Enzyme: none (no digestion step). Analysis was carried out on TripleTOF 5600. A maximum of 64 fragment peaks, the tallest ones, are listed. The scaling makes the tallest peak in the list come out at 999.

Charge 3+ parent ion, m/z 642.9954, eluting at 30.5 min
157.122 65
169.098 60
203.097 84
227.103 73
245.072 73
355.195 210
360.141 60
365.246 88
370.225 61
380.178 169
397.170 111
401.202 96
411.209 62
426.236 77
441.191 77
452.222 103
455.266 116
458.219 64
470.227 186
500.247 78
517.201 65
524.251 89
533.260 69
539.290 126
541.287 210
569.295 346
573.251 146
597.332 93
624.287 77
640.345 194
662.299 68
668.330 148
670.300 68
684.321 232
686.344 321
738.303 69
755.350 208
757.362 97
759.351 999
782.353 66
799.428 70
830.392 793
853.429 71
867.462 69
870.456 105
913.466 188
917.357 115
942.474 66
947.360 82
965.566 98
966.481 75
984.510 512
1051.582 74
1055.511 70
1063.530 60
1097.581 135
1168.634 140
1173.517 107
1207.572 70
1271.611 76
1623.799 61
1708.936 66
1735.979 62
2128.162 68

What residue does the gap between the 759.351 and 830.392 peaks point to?
Difference 71.041, in line with alanine (A) (residue mass 71.037).

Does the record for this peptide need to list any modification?
No, none.

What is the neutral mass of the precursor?
A neutral mass of 1925.964 Da follows from (m/z − 1.00728) × 3.

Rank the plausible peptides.
INTEEVINAIAPEKDVDG - 99%

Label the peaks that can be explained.
y5 533.26, y6 662.30, y7 759.35, y7²⁺ 380.18, y8 830.39, b4 458.22, b6 686.34, b7 799.43, b8 913.47, b9 984.51, b10 1097.58, b11 1168.63, b4-NH3 441.19, b6-H2O 668.33, b9-H2O 966.48, int AP 169.10, int PE 227.10, int TEE 360.14, int APEK 426.24, int PEKD 470.23, int PEKDV 569.30, int PEKDVD 684.32

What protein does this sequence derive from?
C-1-tetrahydrofolate synthase, cytoplasmic (MTHFD1, P11586), residues 109 to 126.